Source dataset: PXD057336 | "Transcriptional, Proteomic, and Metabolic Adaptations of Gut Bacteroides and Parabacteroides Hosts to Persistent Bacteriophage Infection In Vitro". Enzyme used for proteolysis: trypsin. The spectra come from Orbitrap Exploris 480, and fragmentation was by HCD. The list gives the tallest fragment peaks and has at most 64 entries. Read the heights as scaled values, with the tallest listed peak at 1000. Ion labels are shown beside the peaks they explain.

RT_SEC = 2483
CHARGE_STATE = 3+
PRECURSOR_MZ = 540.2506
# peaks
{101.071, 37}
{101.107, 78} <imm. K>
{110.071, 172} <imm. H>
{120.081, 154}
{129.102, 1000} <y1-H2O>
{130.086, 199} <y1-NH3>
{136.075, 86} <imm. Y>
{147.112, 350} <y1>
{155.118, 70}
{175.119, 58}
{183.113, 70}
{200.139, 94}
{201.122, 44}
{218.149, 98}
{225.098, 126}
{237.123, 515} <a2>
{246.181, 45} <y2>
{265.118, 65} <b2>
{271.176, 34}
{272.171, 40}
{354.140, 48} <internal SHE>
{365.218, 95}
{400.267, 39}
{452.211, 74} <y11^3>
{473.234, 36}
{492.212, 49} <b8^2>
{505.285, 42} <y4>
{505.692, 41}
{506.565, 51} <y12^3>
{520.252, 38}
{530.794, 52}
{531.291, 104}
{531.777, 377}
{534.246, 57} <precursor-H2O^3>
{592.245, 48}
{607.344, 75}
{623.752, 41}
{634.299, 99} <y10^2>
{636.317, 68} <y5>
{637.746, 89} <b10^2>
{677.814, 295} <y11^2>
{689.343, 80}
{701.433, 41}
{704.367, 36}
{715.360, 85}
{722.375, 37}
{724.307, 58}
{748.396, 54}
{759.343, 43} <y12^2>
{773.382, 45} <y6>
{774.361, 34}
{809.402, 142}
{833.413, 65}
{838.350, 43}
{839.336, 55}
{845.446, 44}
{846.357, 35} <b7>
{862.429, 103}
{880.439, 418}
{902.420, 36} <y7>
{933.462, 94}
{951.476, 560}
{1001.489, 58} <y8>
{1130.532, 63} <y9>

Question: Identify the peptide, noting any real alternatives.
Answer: TYSHEVEHMC[Carbamidomethyl]VVK, probability 0.99
Probably co-isolated: KAASDLEFAK [z=2] - b2 at 200.139, y2 at 218.149, b3 at 271.176, y3 at 365.218, b5 at 473.234, y5 at 607.344, b7 at 715.360, y6 at 722.375, y7 at 809.402, b8 at 862.429, y8 at 880.439, b9 at 933.462, y9 at 951.476